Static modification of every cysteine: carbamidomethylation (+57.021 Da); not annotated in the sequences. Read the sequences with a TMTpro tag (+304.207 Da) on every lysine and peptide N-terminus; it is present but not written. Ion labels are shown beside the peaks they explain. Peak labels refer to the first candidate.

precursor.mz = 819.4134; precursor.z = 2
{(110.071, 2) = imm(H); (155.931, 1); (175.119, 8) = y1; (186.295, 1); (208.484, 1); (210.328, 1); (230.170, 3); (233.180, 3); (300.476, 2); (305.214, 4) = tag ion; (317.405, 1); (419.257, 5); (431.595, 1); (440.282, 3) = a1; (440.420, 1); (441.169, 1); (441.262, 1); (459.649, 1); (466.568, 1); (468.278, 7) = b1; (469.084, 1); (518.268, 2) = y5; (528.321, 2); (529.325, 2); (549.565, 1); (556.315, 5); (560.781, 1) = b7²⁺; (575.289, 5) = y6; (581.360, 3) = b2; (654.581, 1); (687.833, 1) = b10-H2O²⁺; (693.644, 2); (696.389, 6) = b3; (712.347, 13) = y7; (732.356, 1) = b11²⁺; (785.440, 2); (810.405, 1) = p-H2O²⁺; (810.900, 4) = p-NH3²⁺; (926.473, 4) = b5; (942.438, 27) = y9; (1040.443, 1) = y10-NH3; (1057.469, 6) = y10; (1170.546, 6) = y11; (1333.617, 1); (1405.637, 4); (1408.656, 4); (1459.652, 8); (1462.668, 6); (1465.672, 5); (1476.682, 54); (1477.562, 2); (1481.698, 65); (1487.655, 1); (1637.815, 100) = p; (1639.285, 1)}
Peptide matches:
* YIDTEHGGSQAR, firm
PTMs: only the fixed ones
Molecular formula: C63[13C]7H109N19[15N]2O24
Monoisotopic mass: 1636.8130 Da
Matched intensity: 51%
Bonds covered: 7 of 11
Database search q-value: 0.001
Source protein: Protein transport protein SEC23 (LOC103061042, A0A9F2R2S9)
Species: Python bivittatus
Residues whose order the peaks leave open: T4-E5, G8-A11

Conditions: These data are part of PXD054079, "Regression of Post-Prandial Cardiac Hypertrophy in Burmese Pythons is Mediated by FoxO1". The material is from Python bivittatus. Peptides were produced with trypsin as the protease. For these measurements the instrument was Q Exactive HF-X. Peaks come from MaxQuant's processed lists, in which most multiply charged fragments are given as 1+.